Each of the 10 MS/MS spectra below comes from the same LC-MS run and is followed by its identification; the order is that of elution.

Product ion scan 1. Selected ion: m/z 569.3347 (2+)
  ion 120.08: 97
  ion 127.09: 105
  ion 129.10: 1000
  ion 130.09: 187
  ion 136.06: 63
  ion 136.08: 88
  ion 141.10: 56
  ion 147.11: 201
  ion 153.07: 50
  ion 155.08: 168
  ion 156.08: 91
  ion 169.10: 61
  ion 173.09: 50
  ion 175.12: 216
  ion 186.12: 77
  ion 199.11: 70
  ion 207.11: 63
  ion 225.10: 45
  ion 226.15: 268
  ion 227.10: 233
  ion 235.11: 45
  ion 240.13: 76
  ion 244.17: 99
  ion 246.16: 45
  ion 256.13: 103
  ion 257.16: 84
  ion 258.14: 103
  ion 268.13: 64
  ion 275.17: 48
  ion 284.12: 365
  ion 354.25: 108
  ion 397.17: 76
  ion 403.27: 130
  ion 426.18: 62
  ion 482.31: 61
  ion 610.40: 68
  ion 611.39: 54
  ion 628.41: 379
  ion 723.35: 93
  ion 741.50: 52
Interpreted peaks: y1 (147.11), y2 (275.17), y3 (403.27), y5 (628.41), y6 (741.50), b3 (268.13), b4 (397.17), y1-H2O (129.10), y1-NH3 (130.09), y2-H2O (257.16), y2-NH3 (258.14), y5-NH3 (611.39), b2-H2O (153.07), a3 (240.13), internal GPE (284.12), internal PKK (354.25), internal PKKQ (482.31)
Likeliest peptide: [Acetyl]-AGPEIPKKQK
Confidence in the match: 99%
Formula: C51H88N14O15; Monoisotopic mass: 1136.6554 Da

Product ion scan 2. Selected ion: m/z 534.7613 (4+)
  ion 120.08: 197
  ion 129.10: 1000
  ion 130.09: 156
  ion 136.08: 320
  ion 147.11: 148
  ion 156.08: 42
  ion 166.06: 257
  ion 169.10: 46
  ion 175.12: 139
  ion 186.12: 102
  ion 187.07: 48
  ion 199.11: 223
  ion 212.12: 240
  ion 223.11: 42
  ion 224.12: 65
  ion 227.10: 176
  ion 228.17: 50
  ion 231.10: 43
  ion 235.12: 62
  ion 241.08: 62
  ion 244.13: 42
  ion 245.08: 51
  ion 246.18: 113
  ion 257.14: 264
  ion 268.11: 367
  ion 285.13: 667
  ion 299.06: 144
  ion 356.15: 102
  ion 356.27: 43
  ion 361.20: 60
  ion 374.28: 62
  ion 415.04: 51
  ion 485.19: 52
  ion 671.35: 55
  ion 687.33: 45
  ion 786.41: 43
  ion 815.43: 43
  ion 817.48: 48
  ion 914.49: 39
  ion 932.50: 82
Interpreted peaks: y1 (147.11), y2 (246.18), y3 (374.28), y7 (817.48), y8 (932.50), b2 (285.13), y1-H2O (129.10), y1-NH3 (130.09), y2-H2O (228.17), y3-H2O (356.27), y8-H2O (914.49), a2 (257.14), internal PEE (356.15), internal PEEE (485.19), Imm-F (120.08), Imm-Y (136.08)
Likeliest peptide: FHPEEEGSYKDEEGKKVK
Confidence in the match: 90%
Formula: C94H142N24O33; Monoisotopic mass: 2135.0171 Da

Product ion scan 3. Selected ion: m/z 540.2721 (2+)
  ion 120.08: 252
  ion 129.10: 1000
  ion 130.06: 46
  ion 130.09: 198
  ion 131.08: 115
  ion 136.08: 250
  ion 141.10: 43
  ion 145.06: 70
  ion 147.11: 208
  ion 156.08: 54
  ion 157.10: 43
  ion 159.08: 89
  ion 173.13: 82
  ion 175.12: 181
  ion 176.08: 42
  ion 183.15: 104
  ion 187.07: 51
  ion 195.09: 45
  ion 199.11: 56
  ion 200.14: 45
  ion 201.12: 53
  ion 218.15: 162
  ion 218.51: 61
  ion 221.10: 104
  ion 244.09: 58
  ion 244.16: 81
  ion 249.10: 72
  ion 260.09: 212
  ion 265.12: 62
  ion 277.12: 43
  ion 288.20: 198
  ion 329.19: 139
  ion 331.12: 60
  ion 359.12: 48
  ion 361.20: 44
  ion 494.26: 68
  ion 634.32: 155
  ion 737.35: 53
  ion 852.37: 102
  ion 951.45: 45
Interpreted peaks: y1 (147.11), y2 (218.15), y4 (494.26), y7 (737.35), y8 (852.37), y9 (951.45), y1-H2O (129.10), y1-NH3 (130.09), y2-H2O (200.14), y2-NH3 (201.12), y3-H2O (329.19), internal DAG (244.09), internal DAGD (359.12), Imm-F (120.08)
Likeliest peptide: KVDAGDFEAK
Confidence in the match: 99%
Formula: C47H74N12O17; Monoisotopic mass: 1078.5295 Da

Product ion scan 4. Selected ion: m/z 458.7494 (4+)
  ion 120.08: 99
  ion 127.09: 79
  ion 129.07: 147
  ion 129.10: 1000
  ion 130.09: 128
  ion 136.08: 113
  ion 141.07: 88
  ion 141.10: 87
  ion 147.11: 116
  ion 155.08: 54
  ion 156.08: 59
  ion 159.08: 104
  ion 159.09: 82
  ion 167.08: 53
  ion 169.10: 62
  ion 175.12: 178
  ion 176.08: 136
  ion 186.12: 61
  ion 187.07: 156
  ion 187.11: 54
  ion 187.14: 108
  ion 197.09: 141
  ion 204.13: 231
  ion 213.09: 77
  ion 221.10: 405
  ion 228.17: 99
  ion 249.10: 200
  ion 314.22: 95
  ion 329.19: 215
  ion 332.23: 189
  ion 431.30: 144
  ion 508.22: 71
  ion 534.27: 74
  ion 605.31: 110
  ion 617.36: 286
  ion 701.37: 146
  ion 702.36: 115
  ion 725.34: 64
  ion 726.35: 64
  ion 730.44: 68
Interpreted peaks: y1 (147.11), y2 (204.13), y3 (332.23), y4 (431.30), y6 (617.36), y7 (730.44), b2 (129.07), y1-H2O (129.10), y1-NH3 (130.09), y2-H2O (186.12), y2-NH3 (187.11), y3-H2O (314.22)
Likeliest peptide: AGETKGKAEETLGEVKGK
Confidence in the match: 90%
Formula: C77H134N22O29; Monoisotopic mass: 1830.9687 Da

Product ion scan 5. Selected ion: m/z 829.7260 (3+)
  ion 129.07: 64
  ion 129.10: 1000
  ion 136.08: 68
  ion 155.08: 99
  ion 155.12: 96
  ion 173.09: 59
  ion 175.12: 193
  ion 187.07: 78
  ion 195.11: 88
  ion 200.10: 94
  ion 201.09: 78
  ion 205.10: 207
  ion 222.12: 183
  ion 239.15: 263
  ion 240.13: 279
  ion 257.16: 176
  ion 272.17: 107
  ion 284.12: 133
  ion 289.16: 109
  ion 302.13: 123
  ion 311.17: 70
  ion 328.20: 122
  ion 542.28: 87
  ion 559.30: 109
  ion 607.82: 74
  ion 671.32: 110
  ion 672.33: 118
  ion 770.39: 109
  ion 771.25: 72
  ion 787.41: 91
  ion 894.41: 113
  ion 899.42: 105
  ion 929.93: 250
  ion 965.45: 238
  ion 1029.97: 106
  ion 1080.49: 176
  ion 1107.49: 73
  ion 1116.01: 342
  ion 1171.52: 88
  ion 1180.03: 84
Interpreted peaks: y1 (175.12), y2 (289.16), y4 (559.30), y6 (787.41), y10^2 (607.82), y11^2 (672.33), y15^2 (894.41), y16^2 (929.93), y17^2 (965.45), y18^2 (1029.97), y19^2 (1080.49), y20^2 (1116.01), y21^2 (1180.03), b2 (257.16), b3 (328.20), y4-NH3 (542.28), y5-NH3 (671.32), y6-NH3 (770.39), y7-NH3 (899.42), y20-NH3^2 (1107.49), y21-NH3^2 (1171.52), b2-H2O (239.15), b2-NH3 (240.13), b3-NH3 (311.17), internal AT-H2O (155.08), internal AT (173.09), internal EG (187.07), internal QA (200.10), internal EA (201.09), internal ATE-H2O (284.12), internal ATE (302.13)
Likeliest peptide: KQATEAAEGEEEANLEVENRNR
Confidence in the match: 99%
Formula: C99H163N33O42; Monoisotopic mass: 2486.1633 Da

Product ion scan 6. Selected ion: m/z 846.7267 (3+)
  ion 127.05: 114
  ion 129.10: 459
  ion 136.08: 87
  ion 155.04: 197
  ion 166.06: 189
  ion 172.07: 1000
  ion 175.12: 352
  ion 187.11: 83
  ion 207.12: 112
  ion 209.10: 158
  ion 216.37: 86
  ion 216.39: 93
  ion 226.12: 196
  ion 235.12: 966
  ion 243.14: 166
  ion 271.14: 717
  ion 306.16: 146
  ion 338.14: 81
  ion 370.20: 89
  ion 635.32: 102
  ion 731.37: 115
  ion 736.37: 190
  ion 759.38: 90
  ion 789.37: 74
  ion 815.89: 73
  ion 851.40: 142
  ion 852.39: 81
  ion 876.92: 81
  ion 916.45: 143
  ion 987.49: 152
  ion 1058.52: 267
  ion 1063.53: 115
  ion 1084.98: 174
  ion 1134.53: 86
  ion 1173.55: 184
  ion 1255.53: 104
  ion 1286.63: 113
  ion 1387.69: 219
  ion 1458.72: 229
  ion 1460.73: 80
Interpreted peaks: y1 (175.12), y3^2 (226.12), y5 (736.37), y6 (851.40), y14^2 (876.92), y18^2 (1084.98), y19^2 (1134.53), b2 (172.07), b3 (271.14), b4 (370.20), b2-NH3 (155.04), b21-H2O^2 (1173.55), a3 (243.14), internal VS (187.11)
Likeliest peptide: GNVVSAEESKEANKEDDERFER
Confidence in the match: 90%
Formula: C103H164N32O43; Monoisotopic mass: 2537.1630 Da

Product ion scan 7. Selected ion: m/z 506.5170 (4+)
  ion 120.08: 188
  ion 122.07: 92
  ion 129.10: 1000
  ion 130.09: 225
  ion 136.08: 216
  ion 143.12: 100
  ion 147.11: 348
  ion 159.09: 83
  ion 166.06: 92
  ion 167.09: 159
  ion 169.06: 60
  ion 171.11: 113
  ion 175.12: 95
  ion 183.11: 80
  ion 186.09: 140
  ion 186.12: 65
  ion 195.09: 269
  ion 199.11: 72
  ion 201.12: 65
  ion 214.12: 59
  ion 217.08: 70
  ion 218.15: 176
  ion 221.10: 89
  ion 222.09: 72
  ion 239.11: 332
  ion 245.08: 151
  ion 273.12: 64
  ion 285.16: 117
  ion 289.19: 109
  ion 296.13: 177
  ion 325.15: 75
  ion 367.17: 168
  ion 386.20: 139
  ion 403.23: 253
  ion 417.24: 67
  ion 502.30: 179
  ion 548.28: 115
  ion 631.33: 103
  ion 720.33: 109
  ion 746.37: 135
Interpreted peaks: y1 (147.11), y2 (218.15), y3 (289.19), y4 (403.23), y5 (502.30), y6 (631.33), y7 (746.37), b5 (548.28), y1-H2O (129.10), y1-NH3 (130.09), y2-NH3 (201.12), y4-NH3 (386.20), b2-NH3 (199.11), internal SGQ (273.12), internal VNA (285.16), Imm-F (120.08)
Likeliest peptide: KSGQFKKLDSSADEVNAAK
Confidence in the match: 90%
Formula: C86H143N25O31; Monoisotopic mass: 2022.0382 Da

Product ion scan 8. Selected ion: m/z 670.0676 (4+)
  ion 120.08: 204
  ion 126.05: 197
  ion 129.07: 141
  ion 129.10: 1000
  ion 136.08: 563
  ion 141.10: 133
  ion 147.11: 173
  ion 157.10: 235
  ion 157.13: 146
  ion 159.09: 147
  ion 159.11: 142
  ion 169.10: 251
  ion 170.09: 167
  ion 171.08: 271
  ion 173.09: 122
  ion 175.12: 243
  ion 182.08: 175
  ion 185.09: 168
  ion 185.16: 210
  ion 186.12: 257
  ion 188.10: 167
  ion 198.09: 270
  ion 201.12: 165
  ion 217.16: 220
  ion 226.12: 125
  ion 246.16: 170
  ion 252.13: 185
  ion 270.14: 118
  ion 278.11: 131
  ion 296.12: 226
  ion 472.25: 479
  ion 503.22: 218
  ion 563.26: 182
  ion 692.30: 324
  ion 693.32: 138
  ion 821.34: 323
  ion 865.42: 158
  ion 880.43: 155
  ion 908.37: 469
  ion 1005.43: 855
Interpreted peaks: y1 (175.12), y4 (563.26), y5 (692.30), y6 (821.34), y7 (908.37), y8 (1005.43), y8^2 (503.22), b2-H2O (198.09), b3-NH3 (296.12), a2 (188.10), internal PAT-H2O (252.13), internal PAT (270.14), Imm-W (159.09)
Likeliest peptide: QSPATASSSKKWDQGLPSEEEQMR
Confidence in the match: 90%
Formula: C111H177N33O42S; Monoisotopic mass: 2676.2450 Da

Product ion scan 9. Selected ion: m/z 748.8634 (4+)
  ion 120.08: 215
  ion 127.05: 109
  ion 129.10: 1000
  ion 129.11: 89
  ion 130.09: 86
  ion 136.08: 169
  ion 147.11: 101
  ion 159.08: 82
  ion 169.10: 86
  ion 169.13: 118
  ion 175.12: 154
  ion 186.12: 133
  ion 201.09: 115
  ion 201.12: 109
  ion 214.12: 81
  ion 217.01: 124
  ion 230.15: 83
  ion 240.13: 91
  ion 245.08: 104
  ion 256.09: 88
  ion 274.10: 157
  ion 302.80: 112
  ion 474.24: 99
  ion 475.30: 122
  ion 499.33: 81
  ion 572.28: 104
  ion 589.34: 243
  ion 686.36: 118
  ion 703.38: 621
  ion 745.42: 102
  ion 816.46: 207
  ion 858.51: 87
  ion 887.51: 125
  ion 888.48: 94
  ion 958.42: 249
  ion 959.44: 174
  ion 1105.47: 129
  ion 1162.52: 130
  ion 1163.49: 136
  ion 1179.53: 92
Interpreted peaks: y1 (147.11), y4 (475.30), y5 (589.34), y6 (703.38), y7 (816.46), y8 (887.51), b3 (274.10), b6 (572.28), b10 (958.42), b11 (1105.47), b12 (1162.52), y1-H2O (129.10), y1-NH3 (130.09), y2-H2O (230.15), y6-NH3 (686.36), b2-H2O (127.05), b3-H2O (256.09), internal TG (159.08), internal GK (186.12), internal EA (201.09), internal VN (214.12), internal DE (245.08), Imm-F (120.08), Imm-R (129.11)
Likeliest peptide: GSEAARAGEEFGKEVNATGDEAINNARTK
Confidence in the match: 90%
Formula: C122H198N40O48; Monoisotopic mass: 2991.4282 Da

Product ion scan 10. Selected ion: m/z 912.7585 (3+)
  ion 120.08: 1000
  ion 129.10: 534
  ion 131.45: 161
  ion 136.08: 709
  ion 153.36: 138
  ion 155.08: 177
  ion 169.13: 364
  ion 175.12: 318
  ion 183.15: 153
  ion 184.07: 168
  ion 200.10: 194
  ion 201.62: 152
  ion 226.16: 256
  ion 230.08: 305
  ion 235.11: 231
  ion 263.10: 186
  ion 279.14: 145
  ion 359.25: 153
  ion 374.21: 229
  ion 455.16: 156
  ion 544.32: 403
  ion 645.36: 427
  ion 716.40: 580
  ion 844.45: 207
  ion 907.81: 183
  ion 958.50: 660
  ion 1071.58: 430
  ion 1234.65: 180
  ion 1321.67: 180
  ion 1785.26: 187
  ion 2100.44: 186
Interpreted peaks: y1 (175.12), y3 (374.21), y5 (544.32), y6 (645.36), y7 (716.40), y8 (844.45), y9 (958.50), y10 (1071.58), y11 (1234.65), y12 (1321.67), b4-H2O (455.16), internal QA (200.10), internal DN (230.08), Imm-Y (136.08)
Likeliest peptide: [Acetyl]-SDNNNNNNASTLNSYINQATGLAQR
Confidence in the match: 90%
Formula: C109H174N38O45; Monoisotopic mass: 2735.2495 Da

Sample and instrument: Conditions of this sample: material: conidial surface peptides (trypsin shaving); medium: potato dextrose agar. The proteins underwent trypsin digestion. Instrument: Q Exactive HF.